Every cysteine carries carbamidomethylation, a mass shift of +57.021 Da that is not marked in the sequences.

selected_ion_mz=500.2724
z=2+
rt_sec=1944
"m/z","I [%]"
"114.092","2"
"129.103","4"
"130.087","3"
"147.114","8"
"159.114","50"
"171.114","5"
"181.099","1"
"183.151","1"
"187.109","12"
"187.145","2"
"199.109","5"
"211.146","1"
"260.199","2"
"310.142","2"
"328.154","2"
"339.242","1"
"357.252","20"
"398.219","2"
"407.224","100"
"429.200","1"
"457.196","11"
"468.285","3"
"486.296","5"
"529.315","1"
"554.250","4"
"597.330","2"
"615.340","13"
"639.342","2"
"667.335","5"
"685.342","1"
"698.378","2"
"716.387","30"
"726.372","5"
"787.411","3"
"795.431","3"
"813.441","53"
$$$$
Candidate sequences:
1. SVPTEEPLK: almost certain
Mods: none; Theoretical neutral mass: 998.5284 Da; Error: +1.8 ppm; Cleavages seen: 7 of 8; Species: Homo sapiens; Observed mass: 998.530 Da
Fragment matches:
* 147.114 = y1
* 260.199 = y2
* 357.252 = y3
* 486.296 = y4
* 615.340 = y5
* 716.387 = y6
* 813.441 = y7
* 407.224 = y7++
* 187.109 = b2
* 129.103 = y1-H2O
* 130.087 = y1-NH3
* 339.242 = y3-H2O
* 468.285 = y4-H2O
* 597.330 = y5-H2O
* 698.378 = y6-H2O
* 795.431 = y7-H2O
* 398.219 = y7-H2O++
* 159.114 = a2
* 171.114 = internal-PT-CO
* 181.099 = internal-PT-H2O
* 183.151 = internal-PL-CO
* 199.109 = internal-PT
* 211.146 = internal-PL
* 310.142 = internal-PTE-H2O
* 328.154 = internal-PTE
* 457.196 = internal-PTEE
* 554.250 = internal-PTEEP
* 667.335 = internal-PTEEPL

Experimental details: Source species: Homo sapiens. Fragmentation type: HCD.